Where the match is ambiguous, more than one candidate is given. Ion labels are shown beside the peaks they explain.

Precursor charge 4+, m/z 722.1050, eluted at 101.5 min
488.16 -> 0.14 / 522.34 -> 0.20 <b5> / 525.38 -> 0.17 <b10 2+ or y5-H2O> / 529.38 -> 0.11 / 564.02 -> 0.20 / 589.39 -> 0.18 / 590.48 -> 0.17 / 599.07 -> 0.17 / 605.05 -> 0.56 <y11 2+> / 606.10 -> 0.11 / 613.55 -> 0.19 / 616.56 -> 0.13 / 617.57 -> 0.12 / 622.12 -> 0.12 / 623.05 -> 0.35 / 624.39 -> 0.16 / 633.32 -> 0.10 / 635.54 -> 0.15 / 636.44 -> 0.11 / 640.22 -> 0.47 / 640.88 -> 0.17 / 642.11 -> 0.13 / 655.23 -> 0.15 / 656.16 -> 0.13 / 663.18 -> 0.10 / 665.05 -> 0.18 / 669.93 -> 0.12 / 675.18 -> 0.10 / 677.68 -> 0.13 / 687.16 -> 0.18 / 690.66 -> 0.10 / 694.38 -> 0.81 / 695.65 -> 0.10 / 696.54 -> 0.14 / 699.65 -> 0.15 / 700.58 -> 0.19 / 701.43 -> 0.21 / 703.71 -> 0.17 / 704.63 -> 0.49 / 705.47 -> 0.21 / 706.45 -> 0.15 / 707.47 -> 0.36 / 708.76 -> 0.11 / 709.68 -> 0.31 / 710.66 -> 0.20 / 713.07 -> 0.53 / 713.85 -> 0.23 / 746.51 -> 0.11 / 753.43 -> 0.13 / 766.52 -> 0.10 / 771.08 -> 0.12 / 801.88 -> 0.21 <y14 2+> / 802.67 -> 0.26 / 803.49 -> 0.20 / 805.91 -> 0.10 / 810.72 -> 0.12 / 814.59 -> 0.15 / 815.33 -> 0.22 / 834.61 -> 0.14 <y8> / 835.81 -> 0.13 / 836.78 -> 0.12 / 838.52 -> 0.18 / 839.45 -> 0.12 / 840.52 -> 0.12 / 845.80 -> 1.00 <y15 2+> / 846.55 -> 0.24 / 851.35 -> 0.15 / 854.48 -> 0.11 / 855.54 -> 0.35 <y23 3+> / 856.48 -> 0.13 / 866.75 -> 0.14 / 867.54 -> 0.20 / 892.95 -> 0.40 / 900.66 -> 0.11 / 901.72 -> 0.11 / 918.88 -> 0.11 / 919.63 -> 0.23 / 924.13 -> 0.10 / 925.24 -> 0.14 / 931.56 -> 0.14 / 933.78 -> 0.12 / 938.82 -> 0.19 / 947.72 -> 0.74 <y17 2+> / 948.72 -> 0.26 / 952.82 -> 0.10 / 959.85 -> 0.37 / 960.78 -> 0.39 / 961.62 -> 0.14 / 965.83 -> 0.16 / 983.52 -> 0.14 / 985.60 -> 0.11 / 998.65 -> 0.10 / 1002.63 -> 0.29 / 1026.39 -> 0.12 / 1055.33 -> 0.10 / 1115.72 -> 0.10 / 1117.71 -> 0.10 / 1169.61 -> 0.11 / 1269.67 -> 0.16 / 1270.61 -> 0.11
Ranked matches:
1. HLAAELNDQGFSC(cam)YAPNYPGHGLLLK 0.90
Elemental formula: C130H193N35O38S; Intensity explained: 17%; Bonds covered: 7 of 25; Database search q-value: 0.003; Protein: Serine aminopeptidase S33 domain-containing protein (NWMN_0422, A0A0H3K6C1); Neutral mass: 2884.391 Da; Residues the ladder does not order: H1-A3, A4-E5, L6-Q9, G10-F11, C13-A15, P16-Y18, P19-K26

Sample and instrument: Species: Staphylococcus aureus subsp. aureus str. Newman. Digestion: trypsin. Frag. method: CID. Expect fragment mass errors of up to 0.5 m/z.